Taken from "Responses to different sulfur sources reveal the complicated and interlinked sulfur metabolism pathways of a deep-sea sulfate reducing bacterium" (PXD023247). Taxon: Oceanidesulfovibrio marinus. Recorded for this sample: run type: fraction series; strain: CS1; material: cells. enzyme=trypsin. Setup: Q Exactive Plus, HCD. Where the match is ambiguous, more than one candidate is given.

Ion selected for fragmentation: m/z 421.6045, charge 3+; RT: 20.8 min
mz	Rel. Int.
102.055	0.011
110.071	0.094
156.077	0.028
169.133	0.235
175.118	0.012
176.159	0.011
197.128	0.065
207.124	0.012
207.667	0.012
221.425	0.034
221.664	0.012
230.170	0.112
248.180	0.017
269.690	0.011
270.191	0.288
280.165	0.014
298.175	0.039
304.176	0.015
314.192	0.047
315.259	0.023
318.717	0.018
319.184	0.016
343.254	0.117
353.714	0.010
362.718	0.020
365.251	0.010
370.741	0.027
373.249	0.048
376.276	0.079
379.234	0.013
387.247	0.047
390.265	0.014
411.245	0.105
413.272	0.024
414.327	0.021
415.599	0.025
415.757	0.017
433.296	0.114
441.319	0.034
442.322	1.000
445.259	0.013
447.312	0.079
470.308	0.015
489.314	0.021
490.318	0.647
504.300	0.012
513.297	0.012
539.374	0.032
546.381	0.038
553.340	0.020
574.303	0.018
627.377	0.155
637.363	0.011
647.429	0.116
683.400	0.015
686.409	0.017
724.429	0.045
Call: (+229.16)-LVPPHGGK(+229.16)
Confidence: very high, 99%
Competing matches: none found
Modified residues: a TMT 6/10/11-plex tag on the N-terminus and a TMT 6/10/11-plex tag on K8
Molecular formula: C53[13C]8H101N13[15N]2O13
Precursor mass error: +0.3 ppm
Bond coverage: 7 of 7
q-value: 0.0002
From protein: sulfate adenylyltransferase (sat, A0A6P1ZKR7)
Position in protein: 4-11
Organism: Oceanidesulfovibrio marinus
Precursor neutral mass: 1261.792 Da
Order taken from the database: none
Fragment matches: 110.07 = H immonium | 169.13 = internal VP-CO | 197.13 = internal VP | 230.17 = intact tag | 314.19 = y4++ | 315.26 = a1+ | 343.25 = b1+ | 362.72 = y5++ | 376.28 = y1+ | 387.25 = b5++ | 411.25 = y6++ | 414.33 = a2+ | 415.60 = prec-H2O+++ | 415.76 = b6++ | 433.30 = y2+ | 442.32 = b2+ | 490.32 = y3+ | 539.37 = b3+ | 627.38 = y4+ | 724.43 = y5+